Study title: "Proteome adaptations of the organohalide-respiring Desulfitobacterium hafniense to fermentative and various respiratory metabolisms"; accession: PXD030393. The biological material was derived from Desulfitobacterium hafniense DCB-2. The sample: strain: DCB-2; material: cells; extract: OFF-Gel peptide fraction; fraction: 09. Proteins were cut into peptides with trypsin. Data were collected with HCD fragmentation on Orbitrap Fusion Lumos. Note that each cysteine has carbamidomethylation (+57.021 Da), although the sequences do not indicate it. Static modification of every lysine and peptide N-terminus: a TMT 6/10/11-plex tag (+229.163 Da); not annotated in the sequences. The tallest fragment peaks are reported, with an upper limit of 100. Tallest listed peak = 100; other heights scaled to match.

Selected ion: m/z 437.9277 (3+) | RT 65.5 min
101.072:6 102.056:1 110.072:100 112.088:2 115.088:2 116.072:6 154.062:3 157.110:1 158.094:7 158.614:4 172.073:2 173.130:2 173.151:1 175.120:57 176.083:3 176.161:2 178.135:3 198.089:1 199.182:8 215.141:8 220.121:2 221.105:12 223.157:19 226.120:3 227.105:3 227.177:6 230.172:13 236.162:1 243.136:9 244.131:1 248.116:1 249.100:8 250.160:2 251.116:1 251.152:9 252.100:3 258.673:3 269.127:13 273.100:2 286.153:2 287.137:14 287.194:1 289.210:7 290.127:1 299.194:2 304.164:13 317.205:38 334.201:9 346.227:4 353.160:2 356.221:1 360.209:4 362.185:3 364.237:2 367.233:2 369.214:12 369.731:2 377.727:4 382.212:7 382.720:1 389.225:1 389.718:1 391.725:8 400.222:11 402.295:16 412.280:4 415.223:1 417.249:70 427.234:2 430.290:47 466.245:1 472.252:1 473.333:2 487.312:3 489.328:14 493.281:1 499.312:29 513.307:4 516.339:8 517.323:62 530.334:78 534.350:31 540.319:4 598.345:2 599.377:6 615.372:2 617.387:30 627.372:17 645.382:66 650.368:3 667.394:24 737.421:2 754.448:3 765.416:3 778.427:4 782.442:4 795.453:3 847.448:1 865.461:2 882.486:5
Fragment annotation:
mz,ion
110.072,Imm-H
530.334,y4
417.249,y3
645.382,b4
517.323,b3
175.120,y1
430.290,b2
317.205,b1
617.387,a4
499.312,b3-H2O
667.394,y5
223.157,internal HI-CO
627.372,b4-H2O
402.295,a2
489.328,a3
287.137,y2-NH3
230.172,intact tag
304.164,y2
400.222,y3-NH3
251.152,internal HI
243.136,internal LE
334.201,y5(2+)
215.141,internal LE-CO
391.725,b5(2+)
199.182,internal IL-CO
158.094,y1-NH3
289.210,a1
101.072,Imm-Q
227.177,internal IL
882.486,y7
778.427,y6-NH3
412.280,b2-H2O
513.307,y4-NH3
782.442,b5
754.448,a5
765.416,b5-NH3
650.368,y5-NH3
795.453,y6
112.088,Imm-R-NH3
364.237,internal HIL
353.160,internal SQH
865.461,y7-NH3
286.153,y2-H2O
493.281,internal HILE
356.221,internal ILE
382.720,b5-H2O(2+)
389.225,y6-H2O(2+)
389.718,y6-NH3(2+)
157.110,y1-H2O
466.245,internal LSQH
102.056,Imm-E
Peptide matches:
#1 SLSQHILER - confident, 99%
PTMs: only the fixed ones
Molecular formula: C54[13C]4H99N16[15N]O17
Theoretical neutral mass: 1310.7509 Da
Error: +7.9 ppm
Explained intensity: 81%
Cleavages seen: 8 of 8
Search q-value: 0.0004
Source protein: Formamidopyrimidine-DNA glycosylase (mutM, B8FU83)
Protein's organism: Desulfitobacterium hafniense